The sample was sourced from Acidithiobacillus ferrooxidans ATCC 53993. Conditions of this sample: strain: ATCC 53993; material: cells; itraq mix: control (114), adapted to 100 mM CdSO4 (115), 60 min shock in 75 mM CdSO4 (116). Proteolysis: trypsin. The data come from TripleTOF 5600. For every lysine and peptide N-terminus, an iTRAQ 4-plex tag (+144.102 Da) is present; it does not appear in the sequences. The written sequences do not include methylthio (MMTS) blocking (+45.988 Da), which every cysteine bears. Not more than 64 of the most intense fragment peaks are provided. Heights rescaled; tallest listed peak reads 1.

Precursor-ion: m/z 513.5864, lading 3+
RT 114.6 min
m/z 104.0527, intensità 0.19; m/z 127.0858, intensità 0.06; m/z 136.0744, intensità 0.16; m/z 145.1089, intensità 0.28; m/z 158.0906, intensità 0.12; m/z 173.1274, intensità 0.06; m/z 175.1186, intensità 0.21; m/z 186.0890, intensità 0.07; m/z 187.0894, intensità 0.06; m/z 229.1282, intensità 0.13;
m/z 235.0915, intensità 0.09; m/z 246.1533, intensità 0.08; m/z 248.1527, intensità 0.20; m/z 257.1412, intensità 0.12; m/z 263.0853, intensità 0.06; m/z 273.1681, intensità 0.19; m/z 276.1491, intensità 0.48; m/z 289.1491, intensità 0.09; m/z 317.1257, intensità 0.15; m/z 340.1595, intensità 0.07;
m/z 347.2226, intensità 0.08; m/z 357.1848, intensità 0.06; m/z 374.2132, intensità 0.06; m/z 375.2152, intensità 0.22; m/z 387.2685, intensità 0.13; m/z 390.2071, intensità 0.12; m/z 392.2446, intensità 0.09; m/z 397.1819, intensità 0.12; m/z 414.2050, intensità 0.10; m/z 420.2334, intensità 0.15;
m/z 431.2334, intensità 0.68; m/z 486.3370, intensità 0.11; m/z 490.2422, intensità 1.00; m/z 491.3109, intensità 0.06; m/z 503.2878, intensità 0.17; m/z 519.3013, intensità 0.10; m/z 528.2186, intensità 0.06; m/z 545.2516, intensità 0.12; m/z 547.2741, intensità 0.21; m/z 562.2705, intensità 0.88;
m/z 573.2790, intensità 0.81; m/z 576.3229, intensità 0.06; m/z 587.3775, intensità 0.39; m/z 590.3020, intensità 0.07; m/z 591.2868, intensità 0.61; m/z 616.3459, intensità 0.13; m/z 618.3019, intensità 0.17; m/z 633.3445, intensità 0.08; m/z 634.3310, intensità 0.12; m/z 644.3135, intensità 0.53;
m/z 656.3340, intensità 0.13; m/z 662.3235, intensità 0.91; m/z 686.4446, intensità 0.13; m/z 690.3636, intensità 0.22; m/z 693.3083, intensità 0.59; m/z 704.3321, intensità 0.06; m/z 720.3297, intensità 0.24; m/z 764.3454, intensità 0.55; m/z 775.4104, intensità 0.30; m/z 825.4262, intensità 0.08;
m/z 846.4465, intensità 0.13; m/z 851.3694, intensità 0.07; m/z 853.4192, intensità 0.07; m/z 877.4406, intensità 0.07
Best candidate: MVDTALAMMGQAR (99%)
Modified residues: only the fixed ones; Elemental formula: C60[13C]3H111N18[15N]O19S3; Share of listed intensity explained: 70%; Cleavages seen: 12 of 12; Residues the ladder does not order: none
Fragment ions:
m/z 104.0527, intensità 0.19 = imm. M; m/z 127.0858, intensità 0.06 = unknown; m/z 136.0744, intensità 0.16 = unknown; m/z 145.1089, intensità 0.28 = whole tag; m/z 158.0906, intensità 0.12 = y1-17; m/z 173.1274, intensità 0.06 = unknown; m/z 175.1186, intensità 0.21 = y1; m/z 186.0890, intensità 0.07 = unknown; m/z 187.0894, intensità 0.06 = unknown; m/z 229.1282, intensità 0.13 = y2-17;
m/z 235.0915, intensità 0.09 = int MM-28; m/z 246.1533, intensità 0.08 = y2; m/z 248.1527, intensità 0.20 = a1; m/z 257.1412, intensità 0.12 = unknown; m/z 263.0853, intensità 0.06 = int MM; m/z 273.1681, intensità 0.19 = unknown; m/z 276.1491, intensità 0.48 = b1; m/z 289.1491, intensità 0.09 = unknown; m/z 317.1257, intensità 0.15 = int MGQ; m/z 340.1595, intensità 0.07 = unknown;
m/z 347.2226, intensità 0.08 = a2; m/z 357.1848, intensità 0.06 = y3-17; m/z 374.2132, intensità 0.06 = y3; m/z 375.2152, intensità 0.22 = b2; m/z 387.2685, intensità 0.13 = unknown; m/z 390.2071, intensità 0.12 = unknown; m/z 392.2446, intensità 0.09 = unknown; m/z 397.1819, intensità 0.12 = unknown; m/z 414.2050, intensità 0.10 = y4-17; m/z 420.2334, intensità 0.15 = unknown;
m/z 431.2334, intensità 0.68 = y4; m/z 486.3370, intensità 0.11 = unknown; m/z 490.2422, intensità 1.00 = b3; m/z 491.3109, intensità 0.06 = unknown; m/z 503.2878, intensità 0.17 = unknown; m/z 519.3013, intensità 0.10 = unknown; m/z 528.2186, intensità 0.06 = unknown; m/z 545.2516, intensità 0.12 = y5-17; m/z 547.2741, intensità 0.21 = unknown; m/z 562.2705, intensità 0.88 = y5;
m/z 573.2790, intensità 0.81 = b4-18; m/z 576.3229, intensità 0.06 = unknown; m/z 587.3775, intensità 0.39 = unknown; m/z 590.3020, intensità 0.07 = unknown; m/z 591.2868, intensità 0.61 = b4; m/z 616.3459, intensità 0.13 = unknown; m/z 618.3019, intensità 0.17 = unknown; m/z 633.3445, intensità 0.08 = unknown; m/z 634.3310, intensità 0.12 = a5; m/z 644.3135, intensità 0.53 = b5-18;
m/z 656.3340, intensità 0.13 = unknown; m/z 662.3235, intensità 0.91 = b5; m/z 686.4446, intensità 0.13 = unknown; m/z 690.3636, intensità 0.22 = unknown; m/z 693.3083, intensità 0.59 = y6; m/z 704.3321, intensità 0.06 = unknown; m/z 720.3297, intensità 0.24 = unknown; m/z 764.3454, intensità 0.55 = y7; m/z 775.4104, intensità 0.30 = b6; m/z 825.4262, intensità 0.08 = unknown;
m/z 846.4465, intensità 0.13 = b7; m/z 851.3694, intensità 0.07 = unknown; m/z 853.4192, intensità 0.07 = unknown; m/z 877.4406, intensità 0.07 = y8